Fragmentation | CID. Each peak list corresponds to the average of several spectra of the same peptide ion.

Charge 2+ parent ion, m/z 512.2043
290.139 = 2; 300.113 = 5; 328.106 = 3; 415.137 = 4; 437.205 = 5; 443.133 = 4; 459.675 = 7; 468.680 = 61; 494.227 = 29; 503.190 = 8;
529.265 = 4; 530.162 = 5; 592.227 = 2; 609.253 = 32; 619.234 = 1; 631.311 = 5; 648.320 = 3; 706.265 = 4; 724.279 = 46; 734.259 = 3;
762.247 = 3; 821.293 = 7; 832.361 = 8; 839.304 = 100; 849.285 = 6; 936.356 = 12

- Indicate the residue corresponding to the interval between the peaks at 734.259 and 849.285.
  The residue matching the gap of 115.026 is aspartate (D), residue mass 115.027.

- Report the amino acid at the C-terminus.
  That is arginine (R).

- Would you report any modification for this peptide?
  None.

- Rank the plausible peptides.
  SPDDDGFDR
Posterior probability: 0.99

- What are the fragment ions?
  290.139 y2 | 300.113 b3 | 328.106 internal PDD | 415.137 b4 | 437.205 y3 | 443.133 internal PDDD | 459.675 y8-18(2+) | 468.680 y8(2+) | 494.227 y4 | 503.190 precursor-18(2+) | 530.162 b5 | 592.227 y5-17 | 609.253 y5 | 706.265 y6-18 | 724.279 y6 | 734.259 b7 | 821.293 y7-18 | 839.304 y7 | 849.285 b8 | 936.356 y8